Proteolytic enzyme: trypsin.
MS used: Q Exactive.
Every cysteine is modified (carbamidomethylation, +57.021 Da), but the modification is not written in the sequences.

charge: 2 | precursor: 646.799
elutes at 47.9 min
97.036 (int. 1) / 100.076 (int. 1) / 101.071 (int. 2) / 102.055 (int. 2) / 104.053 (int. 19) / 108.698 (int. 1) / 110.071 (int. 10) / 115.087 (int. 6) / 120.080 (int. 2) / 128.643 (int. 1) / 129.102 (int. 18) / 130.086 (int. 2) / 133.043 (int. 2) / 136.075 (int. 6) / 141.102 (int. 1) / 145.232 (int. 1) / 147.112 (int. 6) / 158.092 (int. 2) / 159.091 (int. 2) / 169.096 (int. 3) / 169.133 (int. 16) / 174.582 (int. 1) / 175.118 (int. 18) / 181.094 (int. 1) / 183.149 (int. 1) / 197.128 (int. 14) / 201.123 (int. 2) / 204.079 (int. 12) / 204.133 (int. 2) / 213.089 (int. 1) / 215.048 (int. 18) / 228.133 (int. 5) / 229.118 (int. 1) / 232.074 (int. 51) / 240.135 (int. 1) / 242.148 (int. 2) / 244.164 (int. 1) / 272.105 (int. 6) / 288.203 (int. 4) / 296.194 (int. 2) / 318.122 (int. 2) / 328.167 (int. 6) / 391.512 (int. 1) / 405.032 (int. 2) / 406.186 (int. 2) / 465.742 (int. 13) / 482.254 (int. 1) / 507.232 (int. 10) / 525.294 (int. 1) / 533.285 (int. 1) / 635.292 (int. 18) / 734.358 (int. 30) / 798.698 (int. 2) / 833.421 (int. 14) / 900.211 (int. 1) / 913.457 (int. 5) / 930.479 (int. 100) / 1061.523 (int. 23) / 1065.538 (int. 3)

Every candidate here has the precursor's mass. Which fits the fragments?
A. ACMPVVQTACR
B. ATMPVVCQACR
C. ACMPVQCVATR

Selected: A, ACMPVVQTACR. The counts of b and y ions that match are 10 for A, 2 for B and 7 for C.

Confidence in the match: secure
Annotation: y8 (930.479), b2 (232.074), y6 (734.358), y9 (1061.523), immonium M (104.053), y1 (175.118), y5 (635.292), internal PV-CO (169.133), internal PV (197.128), y7 (833.421), y8²⁺ (465.742), a2 (204.079), y4 (507.232), internal MPV (328.167), internal VQ (228.133), y8-NH3 (913.457), immonium C(cam) (133.043), y1-NH3 (158.092), y3 (406.186), immonium Q (101.071), internal PVV (296.194), y2-NH3 (318.122)